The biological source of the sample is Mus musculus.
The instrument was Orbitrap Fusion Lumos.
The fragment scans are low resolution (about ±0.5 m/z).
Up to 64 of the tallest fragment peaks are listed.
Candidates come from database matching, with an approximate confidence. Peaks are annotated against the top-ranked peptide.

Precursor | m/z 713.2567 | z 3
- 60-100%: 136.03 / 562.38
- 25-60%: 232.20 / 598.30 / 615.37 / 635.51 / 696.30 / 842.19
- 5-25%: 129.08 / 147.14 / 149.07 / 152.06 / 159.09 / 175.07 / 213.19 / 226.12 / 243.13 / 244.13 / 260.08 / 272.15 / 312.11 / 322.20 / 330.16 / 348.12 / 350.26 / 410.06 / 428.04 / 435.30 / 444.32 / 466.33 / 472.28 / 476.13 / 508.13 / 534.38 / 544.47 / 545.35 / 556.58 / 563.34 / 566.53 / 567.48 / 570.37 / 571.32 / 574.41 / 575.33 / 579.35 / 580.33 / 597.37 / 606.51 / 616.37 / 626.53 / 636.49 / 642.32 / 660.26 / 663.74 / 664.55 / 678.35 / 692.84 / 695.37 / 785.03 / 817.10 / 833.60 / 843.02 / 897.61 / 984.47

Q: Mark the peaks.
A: 175.07 y_1, 232.20 y_2, 476.13 y_4, 260.08 b_2, 330.16 y_3-17, 660.26 y_6-98, 444.32 y_8-98^2, 984.47 y_9-98, 635.51 y_11-98^2

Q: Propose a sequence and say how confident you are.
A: MQNS(+79.97)DDERPQVS(+79.97)DEDGR (prob. 0.99)

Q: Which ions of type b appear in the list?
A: b2.

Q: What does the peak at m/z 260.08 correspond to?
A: The identity of the m/z 260.08 peak is b_2: the first 2 residues (MQ), charge 1+.